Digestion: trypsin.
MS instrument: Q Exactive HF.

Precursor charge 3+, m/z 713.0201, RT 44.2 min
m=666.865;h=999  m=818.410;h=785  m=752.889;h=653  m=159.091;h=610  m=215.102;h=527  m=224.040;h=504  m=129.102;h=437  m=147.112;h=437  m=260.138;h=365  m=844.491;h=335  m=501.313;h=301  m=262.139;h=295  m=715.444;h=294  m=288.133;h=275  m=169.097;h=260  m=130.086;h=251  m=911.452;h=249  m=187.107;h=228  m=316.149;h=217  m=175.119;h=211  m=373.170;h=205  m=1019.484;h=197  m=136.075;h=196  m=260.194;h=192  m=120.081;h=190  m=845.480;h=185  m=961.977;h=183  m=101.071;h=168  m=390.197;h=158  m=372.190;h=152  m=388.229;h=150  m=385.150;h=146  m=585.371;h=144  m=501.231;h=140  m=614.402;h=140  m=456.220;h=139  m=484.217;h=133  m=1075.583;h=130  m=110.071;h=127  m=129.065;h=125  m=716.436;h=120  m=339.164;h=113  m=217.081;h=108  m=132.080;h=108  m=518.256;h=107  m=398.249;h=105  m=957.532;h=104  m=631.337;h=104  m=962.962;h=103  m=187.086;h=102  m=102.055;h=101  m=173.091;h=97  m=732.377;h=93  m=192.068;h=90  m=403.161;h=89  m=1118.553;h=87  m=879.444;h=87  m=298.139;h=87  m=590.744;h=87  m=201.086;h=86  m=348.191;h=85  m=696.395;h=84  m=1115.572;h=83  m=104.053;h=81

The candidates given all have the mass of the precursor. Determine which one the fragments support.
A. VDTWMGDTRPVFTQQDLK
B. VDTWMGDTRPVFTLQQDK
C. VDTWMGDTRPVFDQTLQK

Candidate B: VDTWMGDTRPVFTLQQDK. Totals of matched b and y ions: 14 for A, 16 for B and 12 for C.

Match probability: 99%
Labelled peaks: 666.865: y11^2 | 818.410: y14^2 | 752.889: y13^2 | 159.091: imm. W | 215.102: b2 | 129.102: y1-H2O | 147.112: y1 | 260.138: internal-TW-CO | 262.139: y2 | 288.133: internal-TW | 130.086: y1-NH3 | 911.452: y15^2 | 187.107: a2 | 316.149: b3 | 373.170: y3-NH3 | 1019.484: y17^2 | 120.081: imm. F | 961.977: y16^2 | 101.071: imm. Q | 390.197: y3 | 372.190: y3-H2O | 385.150: internal-DTW-H2O | 501.231: y4-NH3 | 484.217: b4-H2O | 1075.583: y9 | 217.081: internal-DT | 518.256: y4 | 631.337: y5 | 187.086: y3-NH3^2 | 732.377: y6 | 403.161: internal-DTW | 879.444: y7 | 298.139: b3-H2O | 348.191: internal-VFT | 104.053: imm. M